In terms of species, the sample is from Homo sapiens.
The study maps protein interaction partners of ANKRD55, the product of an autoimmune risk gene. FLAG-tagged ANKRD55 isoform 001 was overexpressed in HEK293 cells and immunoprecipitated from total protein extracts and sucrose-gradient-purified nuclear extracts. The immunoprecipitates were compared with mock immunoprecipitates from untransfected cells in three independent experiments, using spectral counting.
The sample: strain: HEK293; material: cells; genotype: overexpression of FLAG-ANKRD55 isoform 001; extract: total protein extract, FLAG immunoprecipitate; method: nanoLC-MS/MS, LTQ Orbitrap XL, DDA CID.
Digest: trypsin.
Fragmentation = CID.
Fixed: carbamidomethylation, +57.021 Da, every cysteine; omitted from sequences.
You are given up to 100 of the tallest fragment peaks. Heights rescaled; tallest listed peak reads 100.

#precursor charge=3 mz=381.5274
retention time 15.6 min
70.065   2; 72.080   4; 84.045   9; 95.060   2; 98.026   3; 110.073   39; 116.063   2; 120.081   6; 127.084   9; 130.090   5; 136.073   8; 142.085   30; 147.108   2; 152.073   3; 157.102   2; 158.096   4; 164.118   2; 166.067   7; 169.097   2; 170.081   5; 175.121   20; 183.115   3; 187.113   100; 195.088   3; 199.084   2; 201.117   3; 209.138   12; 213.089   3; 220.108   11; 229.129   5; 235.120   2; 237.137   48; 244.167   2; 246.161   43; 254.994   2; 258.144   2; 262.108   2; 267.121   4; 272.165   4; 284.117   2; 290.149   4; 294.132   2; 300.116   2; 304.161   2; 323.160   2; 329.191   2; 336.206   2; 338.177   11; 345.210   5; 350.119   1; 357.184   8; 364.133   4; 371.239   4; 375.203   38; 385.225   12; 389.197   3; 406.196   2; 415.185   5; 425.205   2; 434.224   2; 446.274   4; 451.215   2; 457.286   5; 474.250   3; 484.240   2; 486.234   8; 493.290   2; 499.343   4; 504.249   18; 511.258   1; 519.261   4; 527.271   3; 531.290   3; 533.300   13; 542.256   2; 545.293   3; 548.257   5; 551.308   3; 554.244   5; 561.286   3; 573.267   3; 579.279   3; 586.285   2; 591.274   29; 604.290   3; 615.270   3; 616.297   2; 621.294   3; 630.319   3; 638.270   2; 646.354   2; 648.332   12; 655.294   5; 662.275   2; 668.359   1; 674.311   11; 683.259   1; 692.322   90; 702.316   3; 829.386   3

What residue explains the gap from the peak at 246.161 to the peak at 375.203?
Measured gap 129.042 versus residue mass 129.043: a match to glutamate (E).

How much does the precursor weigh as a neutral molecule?
(m/z − 1.00728) × 3 = 1141.560 Da.

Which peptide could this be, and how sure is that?
DVVHTSEEAR [90%]

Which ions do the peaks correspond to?
72.080,immonium V
84.045,immonium E-H2O
110.073,immonium H
158.096,y1-NH3+
175.121,y1+
187.113,a2+
229.129,y2-NH3+
237.137,VH internal
246.161,y2+
336.206,VVH internal
357.184,y3-H2O+
375.203,y3+
406.196,y7-H2O++
486.234,y4-H2O+
504.249,y4+
573.267,y5-H2O+
591.274,y5+
621.294,b6-H2O+
674.311,y6-H2O+
692.322,y6+
829.386,y7+

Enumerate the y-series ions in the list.
y1, y2, y3, y4, y5, y6 and y7.